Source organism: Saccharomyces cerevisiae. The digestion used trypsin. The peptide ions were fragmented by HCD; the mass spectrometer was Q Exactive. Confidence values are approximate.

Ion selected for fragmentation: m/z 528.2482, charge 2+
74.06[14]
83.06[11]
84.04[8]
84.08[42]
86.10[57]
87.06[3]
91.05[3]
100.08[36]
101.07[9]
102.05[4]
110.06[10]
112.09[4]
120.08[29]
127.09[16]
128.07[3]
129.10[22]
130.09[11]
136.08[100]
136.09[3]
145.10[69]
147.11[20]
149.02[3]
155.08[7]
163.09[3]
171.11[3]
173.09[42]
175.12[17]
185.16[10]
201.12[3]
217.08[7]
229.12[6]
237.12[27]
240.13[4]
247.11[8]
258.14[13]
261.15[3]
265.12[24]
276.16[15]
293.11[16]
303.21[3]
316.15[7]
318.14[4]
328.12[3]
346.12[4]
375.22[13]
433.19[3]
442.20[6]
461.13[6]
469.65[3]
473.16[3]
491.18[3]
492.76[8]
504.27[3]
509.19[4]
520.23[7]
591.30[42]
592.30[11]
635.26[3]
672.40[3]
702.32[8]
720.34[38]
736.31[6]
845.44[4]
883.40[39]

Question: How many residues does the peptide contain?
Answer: Peptide length = 9 residues.

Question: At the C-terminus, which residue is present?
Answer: The residue is lysine (K).

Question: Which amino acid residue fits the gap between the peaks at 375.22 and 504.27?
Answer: The spacing of 129.05 matches glutamate (E), whose residue mass is 129.04.

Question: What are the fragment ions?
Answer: y1 147.11, y2 276.16, y3 375.22, y4 504.27, y5 591.30, y6 720.34, y7 883.40, y7^2+ 442.20, b2 173.09, y1-H2O 129.10, y1-NH3 130.09, y2-H2O 258.14, y6-H2O 702.32, y7-H2O^2+ 433.19, b2-H2O 155.08, b3-H2O 318.14, a2 145.10, EV-CO internal 201.12, ES internal 217.08, EV internal 229.12, TY-CO internal 237.12, TY-H2O internal 247.11, TY internal 265.12, YE internal 293.11, ESE-H2O internal 328.12, ESE internal 346.12, YESE internal 509.19, imm. T 74.06, imm. E-H2O 84.04, imm. K-NH3 84.08, imm. E 102.05, imm. Y 136.08

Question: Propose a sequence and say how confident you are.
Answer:
- ATYESEVEK - near certain, 99%